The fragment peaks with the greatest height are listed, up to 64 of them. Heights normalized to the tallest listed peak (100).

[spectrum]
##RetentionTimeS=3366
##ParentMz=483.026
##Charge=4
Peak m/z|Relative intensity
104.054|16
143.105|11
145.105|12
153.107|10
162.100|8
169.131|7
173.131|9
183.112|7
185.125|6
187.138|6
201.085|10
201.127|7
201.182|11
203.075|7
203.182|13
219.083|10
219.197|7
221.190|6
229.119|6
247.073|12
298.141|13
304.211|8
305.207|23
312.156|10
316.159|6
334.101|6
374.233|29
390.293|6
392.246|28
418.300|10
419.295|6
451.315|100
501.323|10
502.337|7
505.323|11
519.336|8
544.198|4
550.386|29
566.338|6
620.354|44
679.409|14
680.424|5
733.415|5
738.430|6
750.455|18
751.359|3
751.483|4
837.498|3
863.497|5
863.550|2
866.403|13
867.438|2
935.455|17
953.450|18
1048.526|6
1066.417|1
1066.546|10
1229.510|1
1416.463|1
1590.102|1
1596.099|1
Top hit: [iTRAQ8plex]-SLDMDSIIAEVK[iTRAQ8plex]
Confidence: 0.99
Modifications: an iTRAQ 8-plex tag on the N-terminus and an iTRAQ 8-plex tag on K12
Elemental formula: C70[13C]14H145N19[15N]2O27S
Calculated monoisotopic mass: 1928.0750 Da
Bond coverage: 8 of 11
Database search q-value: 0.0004
Organism: Homo sapiens
Precursor neutral mass: 1928.075 Da
Order not shown by the fragments: M4-S6, A9-E10
Peak assignments: 451.315 [y1] | 550.386 [y2] | 750.455 [y4] | 863.550 [y5] | 392.246 [b1] | 505.323 [b2] | 620.354 [b3] | 953.450 [b6] | 1066.546 [b7] | 935.455 [b6-H2O] | 1048.526 [b7-H2O] | 201.085 [int. AE] | 229.119 [int. LD] | 247.073 [int. DM] | 104.054 [imm(M)]

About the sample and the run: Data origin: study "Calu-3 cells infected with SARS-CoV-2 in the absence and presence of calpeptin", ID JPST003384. Sampled organism(s): Homo sapiens. Proteins were subjected to digestion with trypsin. MS used: TripleTOF 5600.